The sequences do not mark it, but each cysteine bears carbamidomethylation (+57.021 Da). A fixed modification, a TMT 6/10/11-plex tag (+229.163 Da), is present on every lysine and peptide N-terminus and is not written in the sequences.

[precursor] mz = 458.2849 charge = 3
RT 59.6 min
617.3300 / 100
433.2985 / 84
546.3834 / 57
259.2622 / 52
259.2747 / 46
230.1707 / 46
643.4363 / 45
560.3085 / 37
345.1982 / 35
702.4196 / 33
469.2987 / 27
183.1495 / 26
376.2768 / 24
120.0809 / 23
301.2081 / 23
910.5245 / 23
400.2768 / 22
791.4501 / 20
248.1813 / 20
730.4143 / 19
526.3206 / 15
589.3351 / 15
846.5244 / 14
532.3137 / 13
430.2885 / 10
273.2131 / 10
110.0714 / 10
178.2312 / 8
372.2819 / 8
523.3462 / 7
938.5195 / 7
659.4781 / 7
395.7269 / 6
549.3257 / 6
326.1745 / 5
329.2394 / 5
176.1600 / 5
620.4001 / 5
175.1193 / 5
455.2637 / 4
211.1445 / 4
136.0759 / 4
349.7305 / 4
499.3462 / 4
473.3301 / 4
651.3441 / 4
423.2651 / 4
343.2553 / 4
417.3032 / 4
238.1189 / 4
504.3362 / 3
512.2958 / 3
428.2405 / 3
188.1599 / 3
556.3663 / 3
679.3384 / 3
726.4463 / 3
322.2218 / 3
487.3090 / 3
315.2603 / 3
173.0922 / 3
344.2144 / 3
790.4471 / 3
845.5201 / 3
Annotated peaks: 376.2768: y1 | 433.2985: y2 | 546.3834: y3 | 643.4363: y4 | 322.2218: y4^2 | 301.2081: b1 | 400.2768: b2 | 560.3085: b3 | 617.3300: b4 | 730.4143: b5 | 273.2131: a1 | 372.2819: a2 | 532.3137: a3 | 589.3351: a4 | 702.4196: a5 | 183.1495: int(LP-28) | 211.1445: int(LP) | 230.1707: cleaved tag
Suggested sequence: AVCGLPLGK
Assignment confidence: 99%
Modified residues: only the fixed ones; Formula: C56[13C]8H111N13[15N]2O15S; Bonds covered: 8 of 8; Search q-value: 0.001; Source protein: N5-carboxyaminoimidazole ribonucleotide synthase (purK, P12045); Species: Bacillus subtilis; Measured neutral mass: 1371.833 Da

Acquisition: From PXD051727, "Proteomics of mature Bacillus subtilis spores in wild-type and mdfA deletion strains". Sample origin: Bacillus subtilis PY79. The digestion used trypsin. The mass spectrometer was Orbitrap Fusion.